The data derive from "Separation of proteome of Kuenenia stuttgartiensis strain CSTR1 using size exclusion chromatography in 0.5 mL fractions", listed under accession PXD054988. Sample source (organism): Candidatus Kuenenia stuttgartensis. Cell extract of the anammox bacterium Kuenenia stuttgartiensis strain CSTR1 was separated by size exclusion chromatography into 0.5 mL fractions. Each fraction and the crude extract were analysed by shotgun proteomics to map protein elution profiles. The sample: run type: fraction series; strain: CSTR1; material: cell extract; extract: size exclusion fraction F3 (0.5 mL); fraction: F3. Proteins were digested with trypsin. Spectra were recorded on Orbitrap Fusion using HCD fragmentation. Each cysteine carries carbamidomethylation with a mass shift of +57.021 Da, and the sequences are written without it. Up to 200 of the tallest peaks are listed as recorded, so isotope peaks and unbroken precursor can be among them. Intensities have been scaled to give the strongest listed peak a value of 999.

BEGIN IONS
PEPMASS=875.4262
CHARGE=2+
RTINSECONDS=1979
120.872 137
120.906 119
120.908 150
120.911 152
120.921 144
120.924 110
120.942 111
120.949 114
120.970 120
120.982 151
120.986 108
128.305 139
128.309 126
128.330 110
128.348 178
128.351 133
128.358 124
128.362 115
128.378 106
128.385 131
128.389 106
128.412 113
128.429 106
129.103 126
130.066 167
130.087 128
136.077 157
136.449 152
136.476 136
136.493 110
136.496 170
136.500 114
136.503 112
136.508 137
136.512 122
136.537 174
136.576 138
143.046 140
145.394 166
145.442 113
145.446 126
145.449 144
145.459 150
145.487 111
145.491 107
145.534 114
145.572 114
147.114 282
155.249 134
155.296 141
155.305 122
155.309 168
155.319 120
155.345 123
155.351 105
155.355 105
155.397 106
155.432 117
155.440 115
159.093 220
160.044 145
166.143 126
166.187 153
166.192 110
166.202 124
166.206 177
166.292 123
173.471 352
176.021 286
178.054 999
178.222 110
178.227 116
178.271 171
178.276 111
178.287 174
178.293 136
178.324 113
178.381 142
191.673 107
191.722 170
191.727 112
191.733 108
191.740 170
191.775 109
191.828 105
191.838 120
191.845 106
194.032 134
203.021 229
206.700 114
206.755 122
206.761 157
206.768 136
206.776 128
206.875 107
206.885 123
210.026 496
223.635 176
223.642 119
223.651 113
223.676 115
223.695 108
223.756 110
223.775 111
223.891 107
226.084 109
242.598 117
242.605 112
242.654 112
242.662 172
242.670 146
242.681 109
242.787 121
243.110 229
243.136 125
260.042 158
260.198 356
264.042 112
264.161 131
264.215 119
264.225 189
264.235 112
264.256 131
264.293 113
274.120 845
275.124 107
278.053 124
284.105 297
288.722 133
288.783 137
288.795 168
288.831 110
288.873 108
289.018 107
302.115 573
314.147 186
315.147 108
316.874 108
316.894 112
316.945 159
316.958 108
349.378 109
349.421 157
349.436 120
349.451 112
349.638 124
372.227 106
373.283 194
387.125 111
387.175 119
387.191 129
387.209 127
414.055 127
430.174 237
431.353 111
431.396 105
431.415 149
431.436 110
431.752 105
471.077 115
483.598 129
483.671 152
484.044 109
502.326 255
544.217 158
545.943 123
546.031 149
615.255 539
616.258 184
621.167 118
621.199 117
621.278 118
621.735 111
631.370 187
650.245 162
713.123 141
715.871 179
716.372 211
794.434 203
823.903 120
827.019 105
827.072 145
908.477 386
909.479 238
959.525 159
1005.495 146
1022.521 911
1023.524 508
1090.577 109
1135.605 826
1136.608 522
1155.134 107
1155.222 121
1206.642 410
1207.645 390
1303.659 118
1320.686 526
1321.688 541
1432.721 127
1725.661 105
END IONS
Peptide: DWQNALNNYEEILK
P(correct): 99%
Formula: C78H116N20O26; Theoretical neutral mass: 1748.8370 Da; Share of listed intensity explained: 33%; Cleavages seen: 12 of 13; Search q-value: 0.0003; Measured neutral mass: 1748.838 Da
Peaks accounted for:
ion	m/z
y1	147.114
y2	260.198
y3	373.283
y4	502.326
y5	631.370
y6	794.434
y7	908.477
y8	1022.521
y9	1135.605
y10	1206.642
y11	1320.686
b2	302.115
b3	430.174
b4	544.217
b5	615.255
y1-H2O	129.103
y1-NH3	130.087
y8-NH3	1005.495
y11-NH3	1303.659
y12-H2O++	715.871
b2-H2O	284.105
a2	274.120
internal QNA	314.147
immonium Y	136.077
immonium W	159.093
a2 iso1	275.124
b5 iso1	616.258
y12-H2O++ iso1	716.372
y7 iso1	909.479
y8 iso1	1023.524
y9 iso1	1136.608
y10 iso1	1207.645
y11 iso1	1321.688